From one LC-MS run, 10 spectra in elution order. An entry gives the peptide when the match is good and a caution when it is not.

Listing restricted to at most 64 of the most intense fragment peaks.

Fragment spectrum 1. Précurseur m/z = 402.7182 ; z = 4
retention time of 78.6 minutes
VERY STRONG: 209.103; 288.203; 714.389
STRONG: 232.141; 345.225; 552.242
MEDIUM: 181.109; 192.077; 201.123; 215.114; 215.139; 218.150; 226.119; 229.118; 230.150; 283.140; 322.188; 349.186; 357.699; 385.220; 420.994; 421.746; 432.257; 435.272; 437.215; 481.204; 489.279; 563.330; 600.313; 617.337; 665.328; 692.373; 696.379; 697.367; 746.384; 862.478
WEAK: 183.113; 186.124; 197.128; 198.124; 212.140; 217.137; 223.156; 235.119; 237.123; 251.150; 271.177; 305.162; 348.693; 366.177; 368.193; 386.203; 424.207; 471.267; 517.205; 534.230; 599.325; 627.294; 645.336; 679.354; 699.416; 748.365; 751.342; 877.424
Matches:
* AHLDDLTKPQGSLGR	99%
Observed mass: 1606.844 Da
Assigned peaks: 232.141 = y2 +GR; 345.225 = y3 +L; 432.257 = y4 +S; 489.279 = y5 +G; 617.337 = y6 +Q; 714.389 = y7 +P; 357.699 = y7²⁺; 421.746 = y8²⁺ +K; 209.103 = b2 +AH; 322.188 = b3 +L; 437.215 = b4 +D; 552.242 = b5 +D; 665.328 = b6 +L; 215.114 = y2-NH3; 471.267 = y5-H2O; 599.325 = y6-H2O; 600.313 = y6-NH3; 696.379 = y7-H2O; 697.367 = y7-NH3; 348.693 = y7-H2O²⁺; 349.186 = y7-NH3²⁺; 534.230 = b5-H2O; 748.365 = b7-H2O; 181.109 = a2; 183.113 = int SL-H2O; 197.128 = int LT-H2O; 198.124 = int PQ-CO; 201.123 = int SL; 212.140 = int TK-H2O; 215.139 = int LT; 223.156 = int HL-CO; 226.119 = int PQ; 229.118 = int LD; 230.150 = int TK; 251.150 = int HL; 283.140 = int PQG; 366.177 = int HLD; 386.203 = int QGSL; 481.204 = int HLDD

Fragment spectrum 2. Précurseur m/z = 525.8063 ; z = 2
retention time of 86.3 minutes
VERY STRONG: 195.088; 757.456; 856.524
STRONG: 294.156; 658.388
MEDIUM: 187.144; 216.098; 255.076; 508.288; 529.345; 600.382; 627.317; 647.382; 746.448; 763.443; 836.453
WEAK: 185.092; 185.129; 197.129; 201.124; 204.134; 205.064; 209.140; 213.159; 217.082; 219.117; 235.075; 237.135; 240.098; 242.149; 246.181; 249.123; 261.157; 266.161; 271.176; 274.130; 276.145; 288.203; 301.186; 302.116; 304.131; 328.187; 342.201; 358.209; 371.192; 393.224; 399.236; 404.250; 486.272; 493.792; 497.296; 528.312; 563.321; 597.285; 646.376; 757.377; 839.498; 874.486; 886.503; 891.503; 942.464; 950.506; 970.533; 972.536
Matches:
* GHVVELQIR	99%
Observed mass: 1049.598 Da
Assigned peaks: 288.203 = y2 +IR; 529.345 = y4 +LQ; 658.388 = y5 +E; 757.456 = y6 +V; 856.524 = y7 +V; 497.296 = y8²⁺ +H; 195.088 = b2 +GH; 294.156 = b3 +V; 393.224 = b4 +V; 271.176 = y2-NH3; 399.236 = y3-NH3; 839.498 = y7-NH3; 276.145 = b3-H2O; 266.161 = a3; 209.140 = int HV-CO; 237.135 = int HV; 242.149 = int LQ; 328.187 = int VVE; 342.201 = int VEL; 371.192 = int ELQ

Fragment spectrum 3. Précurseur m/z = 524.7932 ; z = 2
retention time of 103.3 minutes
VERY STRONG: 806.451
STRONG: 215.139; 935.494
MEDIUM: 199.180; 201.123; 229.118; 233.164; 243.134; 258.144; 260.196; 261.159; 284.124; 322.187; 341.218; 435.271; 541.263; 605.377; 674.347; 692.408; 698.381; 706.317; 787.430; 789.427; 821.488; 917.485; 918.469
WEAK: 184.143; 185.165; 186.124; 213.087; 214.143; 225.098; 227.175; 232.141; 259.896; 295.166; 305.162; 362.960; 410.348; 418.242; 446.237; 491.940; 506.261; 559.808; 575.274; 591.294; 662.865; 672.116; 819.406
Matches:
* IENSGLLFR	99%
Observed mass: 1047.572 Da
Assigned peaks: 322.187 = y2 +FR; 435.271 = y3 +L; 605.377 = y5 +GL; 692.408 = y6 +S; 806.451 = y7 +N; 935.494 = y8 +E; 243.134 = b2 +IE; 305.162 = y2-NH3; 418.242 = y3-NH3; 789.427 = y7-NH3; 917.485 = y8-H2O; 918.469 = y8-NH3; 215.139 = a2; 199.180 = int LL-CO; 227.175 = int LL; 233.164 = int LF-CO; 258.144 = int SGL; 261.159 = int LF

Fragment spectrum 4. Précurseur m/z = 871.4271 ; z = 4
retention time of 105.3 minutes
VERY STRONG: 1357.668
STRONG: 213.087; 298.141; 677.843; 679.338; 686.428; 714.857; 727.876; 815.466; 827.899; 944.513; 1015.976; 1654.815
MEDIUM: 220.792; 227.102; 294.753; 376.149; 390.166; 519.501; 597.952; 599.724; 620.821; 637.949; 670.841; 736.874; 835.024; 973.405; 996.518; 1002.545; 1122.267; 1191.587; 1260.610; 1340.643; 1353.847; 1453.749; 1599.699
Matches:
* AAIKELQEHGYNVPDYPEAPSNDEEKAIQAR	90%
Observed mass: 3481.679 Da
Assigned peaks: 686.428 = y6; 815.466 = y7 +E; 944.513 = y8 +E; 1260.610 = y11 +SND; 1357.668 = y12 +P; 679.338 = y12²⁺; 714.857 = y13²⁺ +A; 1654.815 = y15 +PE; 827.899 = y15²⁺; 620.821 = b11²⁺; 677.843 = b12²⁺ +N; 1453.749 = b13 +V; 1340.643 = y12-NH3; 1002.545 = b9-H2O; 213.087 = int PD; 227.102 = int PE; 298.141 = int PEA; 376.149 = int PDY; 390.166 = int YPE

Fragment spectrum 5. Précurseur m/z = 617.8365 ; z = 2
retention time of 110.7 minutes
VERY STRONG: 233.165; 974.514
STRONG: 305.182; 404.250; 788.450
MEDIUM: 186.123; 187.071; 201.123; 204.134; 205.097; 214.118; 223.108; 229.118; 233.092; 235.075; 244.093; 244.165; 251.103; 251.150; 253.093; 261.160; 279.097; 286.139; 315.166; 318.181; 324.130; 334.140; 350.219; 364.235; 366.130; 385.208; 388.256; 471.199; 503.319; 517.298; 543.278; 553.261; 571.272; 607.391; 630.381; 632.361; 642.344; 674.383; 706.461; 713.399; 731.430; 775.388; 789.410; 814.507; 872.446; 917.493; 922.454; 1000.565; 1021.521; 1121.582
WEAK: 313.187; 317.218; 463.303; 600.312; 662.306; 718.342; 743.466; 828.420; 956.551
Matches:
* LFGEGVEVVTGK	99%
Observed mass: 1233.658 Da
Assigned peaks: 204.134 = y2 +GK; 305.182 = y3 +T; 404.250 = y4 +V; 503.319 = y5 +V; 632.361 = y6 +E; 731.430 = y7 +V; 788.450 = y8 +G; 917.493 = y9 +E; 974.514 = y10 +G; 1121.582 = y11 +F; 261.160 = b2 +LF; 318.181 = b3 +G; 186.123 = y2-H2O; 233.165 = a2; 187.071 = int GE; 201.123 = int VT; 205.097 = int FG; 229.118 = int VE; 244.093 = int GEG; 286.139 = int EGV; 334.140 = int FGE; 385.208 = int GVEV
Apparently also in the isolation window: HDAFLTTQM(ox)DGTVIER, charge 3, m/z 617.30; its peaks: 253.093 = b2; 324.130 = b3; 471.199 = b4; 674.383 = y6; 789.410 = y7

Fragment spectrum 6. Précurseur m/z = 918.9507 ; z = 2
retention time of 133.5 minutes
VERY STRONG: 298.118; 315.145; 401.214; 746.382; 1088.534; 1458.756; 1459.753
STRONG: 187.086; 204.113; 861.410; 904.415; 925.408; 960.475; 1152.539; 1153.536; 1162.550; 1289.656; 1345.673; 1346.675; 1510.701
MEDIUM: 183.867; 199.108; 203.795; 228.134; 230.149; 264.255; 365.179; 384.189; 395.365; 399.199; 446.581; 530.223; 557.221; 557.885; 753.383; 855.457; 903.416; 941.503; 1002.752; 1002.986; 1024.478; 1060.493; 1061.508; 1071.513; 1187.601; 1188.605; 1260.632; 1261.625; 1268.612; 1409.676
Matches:
* WQLGTVQVDYVM(ox)PER	99%
Observed mass: 1835.887 Da
Assigned peaks: 401.214 = y3 +PER; 925.408 = y7; 1024.478 = y8 +V; 1152.539 = y9 +Q; 1409.676 = y12 +GTV; 315.145 = b2 +WQ; 1289.656 = b11; 384.189 = y3-NH3; 746.382 = y6-CH4SO; 861.410 = y7-CH4SO; 960.475 = y8-CH4SO; 1088.534 = y9-CH4SO; 1187.601 = y10-CH4SO; 1345.673 = y12-CH4SO; 1458.756 = y13-CH4SO; 298.118 = b2-NH3; 1153.536 = y9 isotope; 1188.605 = y10-CH4SO isotope; 1346.675 = y12-CH4SO isotope; 1459.753 = y13-CH4SO isotope

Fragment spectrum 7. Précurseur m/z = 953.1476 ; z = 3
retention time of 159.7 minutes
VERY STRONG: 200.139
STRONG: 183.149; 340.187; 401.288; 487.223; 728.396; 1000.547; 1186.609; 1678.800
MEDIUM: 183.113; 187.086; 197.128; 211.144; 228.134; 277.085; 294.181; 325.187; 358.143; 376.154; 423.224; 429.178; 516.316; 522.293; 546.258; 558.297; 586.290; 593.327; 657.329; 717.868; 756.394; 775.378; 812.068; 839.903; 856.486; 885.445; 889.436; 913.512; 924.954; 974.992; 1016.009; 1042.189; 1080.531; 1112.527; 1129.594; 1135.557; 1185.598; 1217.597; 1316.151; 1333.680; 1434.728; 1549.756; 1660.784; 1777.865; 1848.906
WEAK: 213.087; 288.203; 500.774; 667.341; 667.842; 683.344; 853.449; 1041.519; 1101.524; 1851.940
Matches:
* NIPVPIEM(ox)VAVEDTFGESGKPDDLLR	99%
Observed mass: 2856.421 Da
Assigned peaks: 288.203 = y2 +LR; 401.288 = y3 +L; 516.316 = y4 +D; 728.396 = y6 +PD; 856.486 = y7 +K; 913.512 = y8 +G; 1000.547 = y9 +S; 500.774 = y9²⁺; 1129.594 = y10 +E; 1186.609 = y11 +G; 1333.680 = y12 +F; 667.341 = y12²⁺; 1434.728 = y13 +T; 717.868 = y13²⁺; 1549.756 = y14 +D; 775.378 = y14²⁺; 1678.800 = y15 +E; 839.903 = y15²⁺; 1777.865 = y16 +V; 889.436 = y16²⁺; 1848.906 = y17 +A; 924.954 = y17²⁺; 1112.527 = y20²⁺ +EM(ox)V; 1217.597 = y22²⁺ +PI; 228.134 = b2 +NI; 325.187 = b3 +P; 1660.784 = y15-H2O; 1080.531 = y20-CH4SO²⁺; 1185.598 = y22-CH4SO²⁺; 200.139 = a2; 183.149 = int IP-CO; 197.128 = int PV; 211.144 = int IP; 213.087 = int PD; 277.085 = int EM(ox); 294.181 = int PVP; 340.187 = int PIE; 358.143 = int EM(ox)V-H2O; 376.154 = int EM(ox)V; 487.223 = int PIEM(ox); 586.290 = int PIEM(ox)V; 657.329 = int PIEM(ox)VA; 683.344 = int PVPIEM(ox); 667.842 = y12²⁺ isotope

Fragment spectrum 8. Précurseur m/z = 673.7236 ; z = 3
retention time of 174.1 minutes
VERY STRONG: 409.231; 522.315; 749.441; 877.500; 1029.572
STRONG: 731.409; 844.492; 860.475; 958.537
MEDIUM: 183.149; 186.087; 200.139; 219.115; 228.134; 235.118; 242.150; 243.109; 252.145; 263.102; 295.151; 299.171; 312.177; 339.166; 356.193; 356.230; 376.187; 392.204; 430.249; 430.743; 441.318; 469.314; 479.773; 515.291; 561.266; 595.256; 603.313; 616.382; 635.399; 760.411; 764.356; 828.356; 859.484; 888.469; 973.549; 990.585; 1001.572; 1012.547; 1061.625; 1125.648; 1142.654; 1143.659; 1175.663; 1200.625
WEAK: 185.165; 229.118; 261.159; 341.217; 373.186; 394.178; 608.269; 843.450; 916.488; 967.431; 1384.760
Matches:
* KAGVIFDINAIQNILPHR	99%
Observed mass: 2018.149 Da
Assigned peaks: 312.177 = y2 +HR; 409.231 = y3 +P; 522.315 = y4 +L; 635.399 = y5 +I; 749.441 = y6 +N; 877.500 = y7 +Q; 990.585 = y8 +I; 1061.625 = y9 +A; 1175.663 = y10 +N; 200.139 = b2 +KA; 356.230 = b4 +GV; 469.314 = b5 +I; 616.382 = b6 +F; 731.409 = b7 +D; 844.492 = b8 +I; 958.537 = b9 +N; 479.773 = b9²⁺; 1029.572 = b10 +A; 515.291 = b10²⁺; 1142.654 = b11 +I; 1384.760 = b13 +QN; 295.151 = y2-NH3; 392.204 = y3-NH3; 860.475 = y7-NH3; 430.743 = y7-NH3²⁺; 973.549 = y8-NH3; 1012.547 = b10-NH3; 441.318 = a5; 1001.572 = a10; 186.087 = int NA; 228.134 = int IN; 229.118 = int DI; 235.118 = int PH; 242.150 = int IQ; 243.109 = int QN; 261.159 = int IF; 263.102 = int FD; 299.171 = int INA; 341.217 = int NIL; 356.193 = int IQN; 376.187 = int IFD; 1143.659 = b11 isotope
Apparently also in the isolation window: M(ox)VFSNPFQLIGYAADM(ox)GK, charge 3, m/z 674.32; its peaks: 394.178 = b3; 595.256 = b5; 608.269 = y6; 828.356 = y8; 967.431 = b8

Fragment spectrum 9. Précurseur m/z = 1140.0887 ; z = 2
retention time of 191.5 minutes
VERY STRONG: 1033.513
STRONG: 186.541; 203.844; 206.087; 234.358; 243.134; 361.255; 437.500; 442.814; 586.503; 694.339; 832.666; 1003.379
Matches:
* EEGIEFLLLTTPLEFVGDEK	60%
Observed mass: 2278.163 Da
Assigned peaks: 694.339 = y6; 1033.513 = y9 +PLE

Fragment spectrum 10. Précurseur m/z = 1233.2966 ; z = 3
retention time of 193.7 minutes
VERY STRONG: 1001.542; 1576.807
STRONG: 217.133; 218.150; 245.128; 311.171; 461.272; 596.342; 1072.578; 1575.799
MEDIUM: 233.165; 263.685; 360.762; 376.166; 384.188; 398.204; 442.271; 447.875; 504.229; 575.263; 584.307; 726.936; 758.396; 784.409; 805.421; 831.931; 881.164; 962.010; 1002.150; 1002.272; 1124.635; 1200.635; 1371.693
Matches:
* IASGLSPASQLVYNNFIEAFPFMQAPVNMVSGVAK	90%
Observed mass: 3696.868 Da
Assigned peaks: 218.150 = y2 +AK; 461.272 = y5 +SGV; 805.421 = y8 +NMV; 1001.542 = y10 +PV; 1072.578 = y11 +A; 1200.635 = y12 +Q; 1575.799 = y15 +PFM; 442.271 = b5; 784.409 = b9; 1124.635 = b12 +QLV; 1576.807 = y29-NH3²⁺; 311.171 = b4-H2O; 217.133 = int FP-CO; 245.128 = int FP; 376.166 = int PFM; 384.188 = int PASQ; 504.229 = int PFMQ; 575.263 = int PFMQA; 596.342 = int PASQLV

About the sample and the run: Sample from Chlorobaculum tepidum TLS. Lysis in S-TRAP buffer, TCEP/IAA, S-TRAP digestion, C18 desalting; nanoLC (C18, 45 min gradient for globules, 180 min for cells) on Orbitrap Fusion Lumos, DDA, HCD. Peptides were produced with trypsin as the protease. Fragmented using HCD.